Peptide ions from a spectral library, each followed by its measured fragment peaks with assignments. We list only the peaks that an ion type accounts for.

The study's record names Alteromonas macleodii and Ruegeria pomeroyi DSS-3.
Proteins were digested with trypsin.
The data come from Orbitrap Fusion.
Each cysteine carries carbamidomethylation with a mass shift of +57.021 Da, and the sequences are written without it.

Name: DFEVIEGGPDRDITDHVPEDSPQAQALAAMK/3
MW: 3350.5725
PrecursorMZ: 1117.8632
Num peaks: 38
225.098 6 internal-DH-CO
226.119 5 internal-PQ
235.107 16 a2
237.135 5 internal-HV
253.092 4 internal-DH
263.102 15 b2
278.153 10 y2
342.129 5 internal-PED
349.191 9 y3
392.144 32 b3
420.227 9 y4
425.213 6 internal-PQAQ
429.161 7 internal-PEDS
491.213 21 b4
533.311 5 y5
604.348 5 y6
728.856 12 y14^2+
732.410 4 y7
803.445 5 y8
890.399 4 b16-NH3^2+
898.907 51 b16^2+
939.441 4 b17-H2O^2+
948.440 25 b17^2+
1028.552 14 y10
1115.583 15 y11
1162.515 7 b21^2+
1230.605 6 y12
1310.137 4 y25^2+
1330.596 7 b12
1374.635 5 b25^2+
1410.135 4 b26^2+
1443.673 5 b13
1456.708 100 y14
1544.715 8 b14
1555.786 4 y15
1659.749 48 b15
1796.805 5 b16
1895.882 12 b17
Probability: 99%

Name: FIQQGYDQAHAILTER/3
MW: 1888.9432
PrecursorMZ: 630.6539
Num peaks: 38
175.119 19 y1
193.097 9 internal-GY-CO
209.103 7 internal-AH
221.092 4 internal-GY
233.164 100 a2
242.149 6 internal-IQ
244.092 6 internal-DQ
257.124 10 internal-QQ
261.159 19 b2
304.162 5 y2
336.118 6 internal-GYD
388.182 3 y3-NH3
389.218 9 b3
405.208 18 y3
420.240 16 y7^2+
455.759 5 y8^2+
464.176 4 internal-QGYD
510.782 6 y9-H2O^2+
511.276 12 y9-NH3^2+
518.293 31 y4
519.787 7 y9^2+
577.301 19 y10^2+
658.832 7 y11^2+
678.832 3 y12-NH3^2+
687.343 35 y12^2+
702.412 50 y6
742.366 12 y13-H2O^2+
742.861 31 y13-NH3^2+
751.370 4 y13^2+
806.396 18 y14-H2O^2+
806.891 40 y14-NH3^2+
839.472 43 y7
910.509 23 y8
1021.545 4 y9-NH3
1038.567 14 y9
1153.593 13 y10
1316.656 3 y11
1373.677 11 y12
Probability: 99%

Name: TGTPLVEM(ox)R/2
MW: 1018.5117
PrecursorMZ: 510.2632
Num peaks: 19
158.092 10 y1-NH3
159.076 46 b2
175.119 30 y1
232.127 6 a3
258.156 23 y2-CH4SO
260.124 18 b3
310.212 6 internal-PLV
322.154 16 y2
348.705 21 y6-CH4SO^2+
380.704 57 y6^2+
387.198 14 y3-CH4SO
422.223 15 y7-H2O^2+
451.194 20 y3
486.267 48 y4-CH4SO
550.265 58 y4
599.351 32 y5-CH4SO
663.349 35 y5
696.403 100 y6-CH4SO
760.402 44 y6
Probability: 99%

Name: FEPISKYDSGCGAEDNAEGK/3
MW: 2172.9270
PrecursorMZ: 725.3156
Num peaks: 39
183.149 44 internal-PI-CO
186.123 5 y2-H2O
201.123 2 internal-IS
204.134 29 y2
211.144 17 internal-PI
216.134 20 internal-SK
218.059 4 internal-GC
249.123 100 a2
277.118 43 b2
298.176 8 internal-PIS
315.166 11 y3-H2O
333.175 13 y3
404.213 9 y4
426.271 10 internal-PISK
494.222 5 internal-SKYD
518.258 19 y5
525.710 5 y10^2+
589.335 6 internal-PISKY
633.280 30 y6
704.363 12 internal-PISKYD
744.312 6 y7-H2O
762.323 25 y7
800.833 5 y15^2+
801.330 5 y15^2+ 13C
833.361 9 y8
835.346 5 y16-H2O^2+
835.836 6 y16-NH3^2+
844.344 30 y16^2+
848.413 5 b7-NH3
890.383 32 y9
900.881 9 y17^2+
940.409 4 y18-H2O^2+
940.909 6 y18-NH3^2+
949.413 36 y18^2+
1050.410 5 y10
1107.432 6 y11
1194.470 14 y12
1309.482 13 y13
1472.565 13 y14
Probability: 99%